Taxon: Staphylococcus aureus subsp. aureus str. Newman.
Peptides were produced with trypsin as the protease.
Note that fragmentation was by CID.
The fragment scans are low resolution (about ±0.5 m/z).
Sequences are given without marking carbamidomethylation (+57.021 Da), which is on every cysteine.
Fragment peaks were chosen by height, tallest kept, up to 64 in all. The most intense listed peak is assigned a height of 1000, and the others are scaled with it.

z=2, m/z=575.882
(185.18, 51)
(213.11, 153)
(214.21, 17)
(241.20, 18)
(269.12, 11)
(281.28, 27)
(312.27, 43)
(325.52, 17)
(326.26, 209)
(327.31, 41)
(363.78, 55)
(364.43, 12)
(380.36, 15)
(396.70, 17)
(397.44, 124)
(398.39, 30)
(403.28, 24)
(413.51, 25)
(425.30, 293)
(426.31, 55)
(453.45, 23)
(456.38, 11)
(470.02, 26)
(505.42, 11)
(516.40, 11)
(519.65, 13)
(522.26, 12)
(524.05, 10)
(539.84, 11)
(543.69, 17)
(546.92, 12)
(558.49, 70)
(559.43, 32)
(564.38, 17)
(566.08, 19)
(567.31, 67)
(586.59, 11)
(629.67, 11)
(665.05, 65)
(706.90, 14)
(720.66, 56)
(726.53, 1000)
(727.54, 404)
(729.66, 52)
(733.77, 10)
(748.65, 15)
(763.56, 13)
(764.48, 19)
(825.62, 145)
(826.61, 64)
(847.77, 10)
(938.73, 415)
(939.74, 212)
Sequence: IVLVPLIVER (99%)
Mods: none; Monoisotopic mass: 1149.7485 Da; Matched intensity: 80%; Taxon: Staphylococcus aureus; Measured neutral mass: 1149.749 Da; Termini: one end was not made by the enzyme; Stretches of unproven order: I1-V2, P5-I7, V8-R10
Interpreted peaks:
a2+ 185.18
b2+ 213.11
b3+ 326.26
y6++ 363.78
a4+ 397.44
y3+ 403.28
y7++ 413.51
b4+ 425.30
b4+ isotope 426.31
y8++ 470.02
a7+ 720.66
y6+ 726.53
y6+ isotope 727.54
y7+ 825.62
y7+ isotope 826.61
y8+ 938.73
y8+ isotope 939.74